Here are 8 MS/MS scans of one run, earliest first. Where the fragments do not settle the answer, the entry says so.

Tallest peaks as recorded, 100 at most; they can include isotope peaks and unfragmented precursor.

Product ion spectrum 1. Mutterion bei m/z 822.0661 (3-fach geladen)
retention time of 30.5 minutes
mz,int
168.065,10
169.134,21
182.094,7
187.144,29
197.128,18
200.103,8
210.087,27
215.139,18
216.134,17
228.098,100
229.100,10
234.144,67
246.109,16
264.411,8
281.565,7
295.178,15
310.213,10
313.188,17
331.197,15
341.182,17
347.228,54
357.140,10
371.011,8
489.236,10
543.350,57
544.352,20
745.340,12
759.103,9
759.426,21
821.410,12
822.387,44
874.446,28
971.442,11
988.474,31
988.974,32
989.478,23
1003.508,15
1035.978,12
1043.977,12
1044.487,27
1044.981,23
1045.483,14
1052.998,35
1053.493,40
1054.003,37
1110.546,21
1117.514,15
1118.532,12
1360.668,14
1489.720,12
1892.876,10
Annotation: 234.144 is y2, 347.228 is y3, 543.350 is y5, 759.426 is y7, 874.446 is y8, 1003.508 is y9, 1360.668 is y12, 1489.720 is y13, 745.340 is y13^2+, 988.474 is y17^2+, 1052.998 is y18^2+, 246.109 is b3, 216.134 is y2-H2O, 215.139 is y4-NH3^2+, 1043.977 is y18-H2O^2+, 1044.487 is y18-NH3^2+, 228.098 is b3-H2O, 341.182 is b4-H2O, 169.134 is internal PV-CO, 197.128 is internal PV, 310.213 is internal PVI, 229.100 is b3-H2O iso1, 544.352 is y5 iso1, 988.974 is y17^2+ iso1, 989.478 is y17^2+ iso2, 1044.981 is y18-NH3^2+ iso1, 1045.483 is y18-NH3^2+ iso2, 1053.493 is y18^2+ iso1, 1054.003 is y18^2+ iso2
Proposed peptide: GSTIETEQKEDKNEDSEPVISK at M+1
Confidence: secure, 99%

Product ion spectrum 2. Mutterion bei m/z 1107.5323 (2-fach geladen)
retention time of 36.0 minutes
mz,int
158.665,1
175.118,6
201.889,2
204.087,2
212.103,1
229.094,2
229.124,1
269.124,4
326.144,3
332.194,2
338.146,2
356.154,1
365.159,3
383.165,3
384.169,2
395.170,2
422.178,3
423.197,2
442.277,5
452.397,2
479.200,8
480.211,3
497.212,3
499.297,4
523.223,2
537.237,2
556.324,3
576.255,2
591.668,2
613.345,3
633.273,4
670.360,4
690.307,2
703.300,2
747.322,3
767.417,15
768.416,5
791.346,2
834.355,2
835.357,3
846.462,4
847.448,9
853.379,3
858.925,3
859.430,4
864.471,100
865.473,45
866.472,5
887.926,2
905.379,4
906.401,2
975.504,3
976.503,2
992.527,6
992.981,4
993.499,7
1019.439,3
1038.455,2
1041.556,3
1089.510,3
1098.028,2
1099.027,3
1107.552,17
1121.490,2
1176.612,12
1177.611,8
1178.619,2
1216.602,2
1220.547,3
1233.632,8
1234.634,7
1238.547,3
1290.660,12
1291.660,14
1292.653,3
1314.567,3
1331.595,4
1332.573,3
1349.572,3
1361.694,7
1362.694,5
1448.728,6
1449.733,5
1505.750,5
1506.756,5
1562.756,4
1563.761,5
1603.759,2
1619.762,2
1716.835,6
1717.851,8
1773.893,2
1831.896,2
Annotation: 175.118 is y1, 442.277 is y4, 499.297 is y5, 556.324 is y6, 613.345 is y7, 670.360 is y8, 767.417 is y9, 864.471 is y10, 992.527 is y11, 1176.612 is y13, 1233.632 is y14, 1290.660 is y15, 1361.694 is y16, 1448.728 is y17, 1505.750 is y18, 1562.756 is y19, 1619.762 is y20, 1716.835 is y21, 858.925 is y21^2+, 1773.893 is y22, 992.981 is y25^2+, 229.094 is b4, 326.144 is b5, 383.165 is b6, 497.212 is b8, 1349.572 is b19, 847.448 is y10-NH3, 975.504 is y11-NH3, 1216.602 is y14-NH3, 365.159 is b6-H2O, 422.178 is b7-H2O, 479.200 is b8-H2O, 576.255 is b9-H2O, 633.273 is b10-H2O, 690.307 is b11-H2O, 747.322 is b12-H2O, 834.355 is b13-H2O, 905.379 is b14-H2O, 1019.439 is b16-H2O, 1331.595 is b19-H2O, 1332.573 is b19-NH3, 1098.028 is prec-H2O^2+, 212.103 is internal GGP, 269.124 is internal GGGP, 356.154 is internal PGGGS, 423.197 is internal PGGGPG, 384.169 is b6 iso1, 768.416 is y9 iso1, 835.357 is b13-H2O iso1, 859.430 is y21^2+ iso1, 865.473 is y10 iso1, 866.472 is y10 iso2, 976.503 is y11-NH3 iso1, 1177.611 is y13 iso1, 1178.619 is y13 iso2, 1234.634 is y14 iso1, 1291.660 is y15 iso1, 1292.653 is y15 iso2, 1362.694 is y16 iso1, 1449.733 is y17 iso1, 1506.756 is y18 iso1, 1563.761 is y19 iso1, 1717.851 is y21 iso1
Proposed peptide: GGGGPGGGPGGGSAGGPSQPPGGGGPGIR at M+1
Confidence: secure, 99%

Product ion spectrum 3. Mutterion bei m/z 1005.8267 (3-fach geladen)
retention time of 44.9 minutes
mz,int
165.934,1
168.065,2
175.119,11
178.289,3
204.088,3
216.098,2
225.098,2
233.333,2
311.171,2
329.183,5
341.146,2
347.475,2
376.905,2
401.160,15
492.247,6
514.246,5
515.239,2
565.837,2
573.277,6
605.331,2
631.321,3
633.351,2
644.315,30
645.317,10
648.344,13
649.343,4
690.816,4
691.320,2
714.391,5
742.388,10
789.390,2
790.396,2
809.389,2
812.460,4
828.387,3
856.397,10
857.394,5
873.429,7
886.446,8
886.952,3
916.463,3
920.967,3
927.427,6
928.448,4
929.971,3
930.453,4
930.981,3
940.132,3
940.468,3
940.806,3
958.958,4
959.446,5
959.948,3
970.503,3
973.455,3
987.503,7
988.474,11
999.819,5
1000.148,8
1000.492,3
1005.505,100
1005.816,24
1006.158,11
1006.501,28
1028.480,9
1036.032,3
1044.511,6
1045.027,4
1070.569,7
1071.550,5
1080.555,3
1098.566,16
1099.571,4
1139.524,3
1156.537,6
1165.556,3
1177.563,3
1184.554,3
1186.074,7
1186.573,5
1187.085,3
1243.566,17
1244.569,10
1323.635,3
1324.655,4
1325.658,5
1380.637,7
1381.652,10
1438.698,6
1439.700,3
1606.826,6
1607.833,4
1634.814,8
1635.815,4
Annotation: 175.119 is y1, 573.277 is y4, 644.315 is y5, 856.397 is y7, 927.427 is y8, 1028.480 is y9, 1156.537 is y10, 1243.566 is y11, 1380.637 is y12, 690.816 is y12^2+, 958.958 is y18^2+, 648.344 is b6, 970.503 is b10, 1098.566 is b11, 1324.655 is b13, 1438.698 is b15, 1634.814 is b17, 886.446 is b18^2+, 929.971 is b19^2+, 1044.511 is b21^2+, 1186.074 is b24^2+, 1139.524 is y10-NH3, 1323.635 is y26-H2O^2+, 631.321 is b6-NH3, 1080.555 is b11-H2O, 920.967 is b19-H2O^2+, 1177.563 is b24-NH3^2+, 1070.569 is a11, 1606.826 is a17, 999.819 is prec-NH3^3+, 216.098 is internal SQ, 225.098 is internal HS, 311.171 is internal GGPV, 341.146 is internal PEGG, 492.247 is internal PPAPE, 645.317 is y5 iso1, 649.343 is b6 iso1, 691.320 is y12^2+ iso1, 857.394 is y7 iso1, 886.952 is b18^2+ iso1, 1000.148 is prec-NH3^3+ iso1, 1099.571 is b11 iso1, 1186.573 is b24^2+ iso1, 1187.085 is b24^2+ iso2, 1244.569 is y11 iso1, 1325.658 is b13 iso1, 1381.652 is y12 iso1, 1439.700 is b15 iso1, 1607.833 is a17 iso1, 1635.815 is b17 iso1
Proposed peptide: RPPAPEPPAGQPEGGPVHSQTAPDAPWDR at M+1
Confidence: secure, 99%

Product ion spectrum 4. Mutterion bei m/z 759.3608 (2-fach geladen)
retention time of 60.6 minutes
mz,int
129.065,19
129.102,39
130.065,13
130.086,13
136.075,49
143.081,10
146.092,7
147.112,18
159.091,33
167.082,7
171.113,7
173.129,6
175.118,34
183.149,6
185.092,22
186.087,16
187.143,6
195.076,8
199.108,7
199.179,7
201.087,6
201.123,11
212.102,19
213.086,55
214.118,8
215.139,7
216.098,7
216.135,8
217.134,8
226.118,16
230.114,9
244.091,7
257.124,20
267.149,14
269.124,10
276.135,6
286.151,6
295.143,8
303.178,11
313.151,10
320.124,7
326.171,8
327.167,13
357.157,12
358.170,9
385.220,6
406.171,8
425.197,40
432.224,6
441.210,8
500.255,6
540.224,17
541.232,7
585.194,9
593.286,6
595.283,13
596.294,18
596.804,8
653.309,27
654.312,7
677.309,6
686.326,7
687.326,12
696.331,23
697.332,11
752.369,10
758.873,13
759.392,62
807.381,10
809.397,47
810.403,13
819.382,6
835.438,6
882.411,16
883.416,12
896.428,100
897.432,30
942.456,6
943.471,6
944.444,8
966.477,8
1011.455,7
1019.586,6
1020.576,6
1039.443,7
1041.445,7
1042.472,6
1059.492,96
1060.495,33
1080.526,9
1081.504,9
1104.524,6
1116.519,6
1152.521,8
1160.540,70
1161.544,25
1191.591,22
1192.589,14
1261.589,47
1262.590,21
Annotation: 175.118 is y1, 425.197 is y3, 540.224 is y4, 653.309 is y5, 752.369 is y6, 809.397 is y7, 896.428 is y8, 1059.492 is y9, 1160.540 is y10, 1261.589 is y11, 129.065 is b2, 257.124 is b3, 358.170 is b4, 1042.472 is y9-NH3, 686.326 is y12-H2O^2+, 441.210 is b5-H2O, 186.087 is internal GQ, 212.102 is internal QT-H2O, 230.114 is internal QT, 136.075 is immonium Y, 541.232 is y4 iso1, 654.312 is y5 iso1, 810.403 is y7 iso1, 897.432 is y8 iso1, 1060.495 is y9 iso1, 1161.544 is y10 iso1, 1262.590 is y11 iso1
Proposed peptide: AGQTTYSGVIDCFR
Confidence: secure, 99%

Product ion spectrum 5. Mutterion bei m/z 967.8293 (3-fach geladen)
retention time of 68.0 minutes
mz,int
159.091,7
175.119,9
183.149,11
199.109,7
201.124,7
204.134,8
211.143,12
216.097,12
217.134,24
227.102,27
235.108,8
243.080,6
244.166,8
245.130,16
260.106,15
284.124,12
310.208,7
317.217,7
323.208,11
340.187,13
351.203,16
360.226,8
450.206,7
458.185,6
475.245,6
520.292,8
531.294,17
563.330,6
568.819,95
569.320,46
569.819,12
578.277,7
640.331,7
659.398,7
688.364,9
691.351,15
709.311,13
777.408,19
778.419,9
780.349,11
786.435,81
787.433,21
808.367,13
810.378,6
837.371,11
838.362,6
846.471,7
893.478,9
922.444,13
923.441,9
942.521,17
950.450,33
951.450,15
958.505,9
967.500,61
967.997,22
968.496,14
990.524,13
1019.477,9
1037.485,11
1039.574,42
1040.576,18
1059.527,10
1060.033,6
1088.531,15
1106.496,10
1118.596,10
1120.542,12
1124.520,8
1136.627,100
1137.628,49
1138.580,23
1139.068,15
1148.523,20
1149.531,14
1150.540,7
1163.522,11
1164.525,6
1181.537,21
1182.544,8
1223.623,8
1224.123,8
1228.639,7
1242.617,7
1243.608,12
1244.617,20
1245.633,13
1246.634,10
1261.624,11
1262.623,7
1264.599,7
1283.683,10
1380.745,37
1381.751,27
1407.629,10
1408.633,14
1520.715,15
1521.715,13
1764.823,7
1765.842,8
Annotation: 360.226 is y3, 475.245 is y4, 786.435 is y7, 942.521 is y9, 1039.574 is y10, 520.292 is y10^2+, 1136.627 is y11, 568.819 is y11^2+, 1283.683 is y12, 1380.745 is y13, 260.106 is b2, 709.311 is b6, 780.349 is b7, 837.371 is b8, 950.450 is b9, 1037.485 is b10, 1124.520 is b11, 1181.537 is b12, 1407.629 is b14, 1520.715 is b15, 1764.823 is b17, 1019.477 is b10-H2O, 1106.496 is b11-H2O, 1163.522 is b12-H2O, 922.444 is b18-H2O^2+, 183.149 is internal LP-CO, 199.109 is internal PT, 201.124 is internal IS, 211.143 is internal LP, 217.134 is internal PF-CO, 227.102 is internal PE, 245.130 is internal PF, 284.124 is internal GPE, 340.187 is internal PEL, 351.203 is internal PPGV, 450.206 is internal PSHQ, 640.331 is internal PTLDNV, 569.320 is y11^2+ iso1, 569.819 is y11^2+ iso2, 787.433 is y7 iso1, 951.450 is b9 iso1, 1040.576 is y10 iso1, 1137.628 is y11 iso1, 1164.525 is b12-H2O iso1, 1182.544 is b12 iso1, 1381.751 is y13 iso1, 1408.633 is b14 iso1, 1521.715 is b15 iso1
Proposed peptide: VC(cam)PSHQAGISSGPELPFPPGVPTLDNVK at M+1
Confidence: secure, 99%

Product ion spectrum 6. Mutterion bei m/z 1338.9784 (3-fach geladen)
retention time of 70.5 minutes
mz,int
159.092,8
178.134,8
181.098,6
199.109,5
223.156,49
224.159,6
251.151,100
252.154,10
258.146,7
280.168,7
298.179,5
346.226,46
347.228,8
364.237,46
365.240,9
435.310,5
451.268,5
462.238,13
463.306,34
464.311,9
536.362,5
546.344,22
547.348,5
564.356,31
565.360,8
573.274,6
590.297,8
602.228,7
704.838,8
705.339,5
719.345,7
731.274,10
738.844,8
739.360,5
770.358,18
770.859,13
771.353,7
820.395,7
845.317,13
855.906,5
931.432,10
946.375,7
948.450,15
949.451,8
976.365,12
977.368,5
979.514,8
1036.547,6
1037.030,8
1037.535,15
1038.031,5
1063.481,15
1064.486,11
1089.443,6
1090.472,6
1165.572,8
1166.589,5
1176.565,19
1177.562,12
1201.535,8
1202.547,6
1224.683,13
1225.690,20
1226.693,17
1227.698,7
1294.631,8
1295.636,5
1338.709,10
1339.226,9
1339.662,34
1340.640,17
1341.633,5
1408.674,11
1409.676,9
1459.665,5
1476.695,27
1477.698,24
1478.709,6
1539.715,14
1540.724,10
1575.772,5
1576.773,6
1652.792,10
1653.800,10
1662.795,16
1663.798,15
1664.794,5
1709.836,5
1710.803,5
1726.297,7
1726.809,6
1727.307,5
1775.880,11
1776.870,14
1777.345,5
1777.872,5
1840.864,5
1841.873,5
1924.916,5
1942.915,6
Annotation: 462.238 is y3, 590.297 is y4, 719.345 is y5, 820.395 is y6, 948.450 is y7, 1063.481 is y8, 1176.565 is y9, 1476.695 is y11, 738.844 is y11^2+, 1575.772 is y12, 1662.795 is y13, 1775.880 is y14, 1037.030 is y17^2+, 251.151 is b2, 364.237 is b3, 463.306 is b4, 564.356 is b5, 979.514 is b9, 1036.547 is b10, 1165.572 is b11, 1294.631 is b12, 1408.674 is b13, 704.838 is b13^2+, 1539.715 is b14, 770.358 is b14^2+, 1652.792 is b15, 1709.836 is b16, 1840.864 is b17, 1776.870 is b32^2+, 258.146 is y2-H2O, 573.274 is y4-NH3, 931.432 is y7-NH3, 1459.665 is y11-NH3, 346.226 is b3-H2O, 546.344 is b5-H2O, 223.156 is a2, 435.310 is a4, 536.362 is a5, 181.098 is internal TP-H2O, 199.109 is internal TP, 280.168 is internal VTP-H2O, 298.179 is internal VTP, 602.228 is internal PTGC(cam)GE, 159.092 is immonium W, 224.159 is a2 iso1, 252.154 is b2 iso1, 347.228 is b3-H2O iso1, 365.240 is b3 iso1, 464.311 is b4 iso1, 547.348 is b5-H2O iso1, 565.360 is b5 iso1, 705.339 is b13^2+ iso1, 770.859 is b14^2+ iso1, 949.451 is y7 iso1, 1037.535 is y17^2+ iso1, 1038.031 is y17^2+ iso2, 1064.486 is y8 iso1, 1177.562 is y9 iso1, 1295.636 is b12 iso1, 1409.676 is b13 iso1, 1477.698 is y11 iso1, 1478.709 is y11 iso2, 1540.724 is b14 iso1, 1576.773 is y12 iso1, 1653.800 is b15 iso1, 1663.798 is y13 iso1, 1664.794 is y13 iso2, 1841.873 is b17 iso1
Proposed peptide: HLIVTPTGC(cam)GEQ(deam)NMIGMTPTVISVHYLDQTEQWEK at M+1
Confidence: favoured, 70%
Other possibilities: HLIVTPTGC(cam)GEQN(deam)MIGMTPTVISVHYLDQTEQWEK at M+1 [outside chance, 15%]

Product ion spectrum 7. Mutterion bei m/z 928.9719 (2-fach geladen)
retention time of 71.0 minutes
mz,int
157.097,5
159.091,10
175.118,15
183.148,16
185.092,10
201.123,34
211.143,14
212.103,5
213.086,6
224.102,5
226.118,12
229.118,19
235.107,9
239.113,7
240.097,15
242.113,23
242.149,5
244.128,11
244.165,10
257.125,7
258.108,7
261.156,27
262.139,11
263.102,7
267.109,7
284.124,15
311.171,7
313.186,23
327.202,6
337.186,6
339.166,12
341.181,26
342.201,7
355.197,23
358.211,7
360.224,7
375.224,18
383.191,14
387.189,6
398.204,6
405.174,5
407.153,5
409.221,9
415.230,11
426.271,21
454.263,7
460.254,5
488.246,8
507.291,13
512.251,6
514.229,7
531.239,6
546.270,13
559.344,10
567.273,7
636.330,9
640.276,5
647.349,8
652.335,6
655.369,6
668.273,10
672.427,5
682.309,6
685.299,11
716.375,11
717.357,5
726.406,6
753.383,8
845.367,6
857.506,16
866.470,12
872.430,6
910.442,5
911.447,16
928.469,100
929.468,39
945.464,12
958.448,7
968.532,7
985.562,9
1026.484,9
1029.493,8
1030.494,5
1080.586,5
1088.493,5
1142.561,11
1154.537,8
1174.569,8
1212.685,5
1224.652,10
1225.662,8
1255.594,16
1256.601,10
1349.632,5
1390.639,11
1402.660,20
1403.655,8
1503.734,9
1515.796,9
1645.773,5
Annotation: 261.156 is y2, 360.224 is y3, 507.291 is y4, 636.330 is y5, 911.447 is y7, 1026.484 is y8, 1154.537 is y9, 1255.594 is y10, 1402.660 is y11, 1645.773 is y14, 211.143 is b2, 355.197 is b4, 454.263 is b5, 945.464 is b9, 1349.632 is b12, 244.128 is y2-NH3, 337.186 is b4-H2O, 183.148 is a2, 327.202 is a4, 426.271 is a5, 224.102 is internal PSG-H2O, 242.113 is internal PSG, 341.181 is internal PSGV, 405.174 is internal FQE, 488.246 is internal PSGVF, 1256.601 is y10 iso1, 1403.655 is y11 iso1
Proposed peptide: LPSGVFTQDFQEFVNK at M+1
Confidence: secure, 99%

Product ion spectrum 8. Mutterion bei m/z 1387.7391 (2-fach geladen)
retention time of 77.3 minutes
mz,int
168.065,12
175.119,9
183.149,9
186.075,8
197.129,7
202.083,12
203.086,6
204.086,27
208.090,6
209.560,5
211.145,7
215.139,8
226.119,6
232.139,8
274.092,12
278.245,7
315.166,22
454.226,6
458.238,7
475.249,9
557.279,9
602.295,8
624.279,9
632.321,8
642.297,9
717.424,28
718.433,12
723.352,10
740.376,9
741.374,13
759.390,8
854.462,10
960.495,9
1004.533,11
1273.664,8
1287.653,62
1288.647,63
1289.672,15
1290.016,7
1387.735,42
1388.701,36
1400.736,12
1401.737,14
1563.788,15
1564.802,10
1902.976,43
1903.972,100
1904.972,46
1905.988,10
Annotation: 175.119 is y1, 232.139 is y2, 717.424 is y7, 1004.533 is y10, 1287.653 is y13, 1400.736 is y14, 1563.788 is y15, 1902.976 is y18, 202.083 is b2, 315.166 is b3, 602.295 is b6, 454.226 is b5-NH3, 642.297 is b7-NH3, 740.376 is b8-H2O, 183.149 is internal IP-CO, 197.129 is internal TL-H2O, 211.145 is internal IP, 215.139 is internal TL, 718.433 is y7 iso1, 741.374 is b8-H2O iso1, 1288.647 is y13 iso1, 1401.737 is y14 iso1, 1564.802 is y15 iso1, 1903.972 is y18 iso1, 1904.972 is y18 iso2, 1905.988 is y18 iso3
Proposed peptide: SNLVGMGVIPLEYLPGETADTLGLTGR at M+1
Confidence: probable, 90%

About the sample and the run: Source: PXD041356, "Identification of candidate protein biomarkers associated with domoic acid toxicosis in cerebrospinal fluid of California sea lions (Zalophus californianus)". The sample is from Zalophus californianus. Proteomics of cerebrospinal fluid from stranded California sea lions to find candidate biomarkers of domoic acid toxicosis. Animals were grouped as acute toxicosis (n=8), chronic toxicosis (n=19) or no toxicosis (n=13), with 40 post-mortem CSF samples analysed label-free. Experimental condition: material: cerebrospinal fluid; setting: stranded animals in rehabilitation, collected post-mortem. The protein sample was treated with trypsin for digestion. Data were collected on Orbitrap Fusion Lumos.